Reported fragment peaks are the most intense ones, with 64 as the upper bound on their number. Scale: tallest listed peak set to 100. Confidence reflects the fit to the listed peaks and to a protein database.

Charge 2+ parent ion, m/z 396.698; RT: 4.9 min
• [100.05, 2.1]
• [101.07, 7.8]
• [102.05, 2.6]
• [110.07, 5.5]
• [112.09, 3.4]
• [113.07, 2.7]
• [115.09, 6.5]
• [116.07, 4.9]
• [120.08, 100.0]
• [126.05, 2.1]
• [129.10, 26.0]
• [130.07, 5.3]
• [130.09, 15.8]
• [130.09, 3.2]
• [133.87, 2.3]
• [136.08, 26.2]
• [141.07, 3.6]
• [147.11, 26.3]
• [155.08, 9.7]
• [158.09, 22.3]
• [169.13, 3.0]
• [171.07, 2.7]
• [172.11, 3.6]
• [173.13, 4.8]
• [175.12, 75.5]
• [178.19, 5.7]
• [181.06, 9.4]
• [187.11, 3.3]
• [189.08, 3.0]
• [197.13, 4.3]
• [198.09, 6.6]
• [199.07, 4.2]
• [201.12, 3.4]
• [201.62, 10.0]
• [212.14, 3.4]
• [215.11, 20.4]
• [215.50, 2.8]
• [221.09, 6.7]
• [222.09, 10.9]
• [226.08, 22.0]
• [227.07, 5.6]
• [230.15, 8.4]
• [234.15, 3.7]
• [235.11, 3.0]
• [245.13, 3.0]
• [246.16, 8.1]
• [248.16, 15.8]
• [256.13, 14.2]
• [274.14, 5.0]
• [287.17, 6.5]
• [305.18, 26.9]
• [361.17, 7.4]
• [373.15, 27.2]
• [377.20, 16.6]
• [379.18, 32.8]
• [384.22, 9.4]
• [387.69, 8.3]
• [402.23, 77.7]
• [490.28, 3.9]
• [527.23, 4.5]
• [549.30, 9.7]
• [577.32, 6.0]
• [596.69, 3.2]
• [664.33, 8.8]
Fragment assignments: 101.07 a1+, 120.08 Imm-F, 129.10 y1-H2O+, 130.09 y1-NH3+, 147.11 y1+, 155.08 internal-PG, 201.62 y4++, 226.08 b2-H2O+, 227.07 b2-NH3+, 230.15 y2-H2O+, 245.13 internal-FP, 248.16 y2+, 256.13 internal-PGT, 287.17 y3-H2O+, 305.18 y3+, 373.15 b3-H2O+, 384.22 y4-H2O+, 387.69 p-H2O++, 402.23 y4+, 527.23 b5-H2O+, 549.30 y5+, 664.33 y6+
Sequence: QDFPGTK - very strong
Modifications: none
Elemental formula: C35H53N9O12
Calculated monoisotopic mass: 791.3814 Da
Backbone bonds with an ion: 6 of 6
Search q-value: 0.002
Neutral mass: 791.381 Da

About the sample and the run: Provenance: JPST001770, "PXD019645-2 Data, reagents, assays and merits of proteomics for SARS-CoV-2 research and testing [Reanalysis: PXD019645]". The enzyme used for digestion was trypsin. Instrument | Orbitrap Fusion Lumos.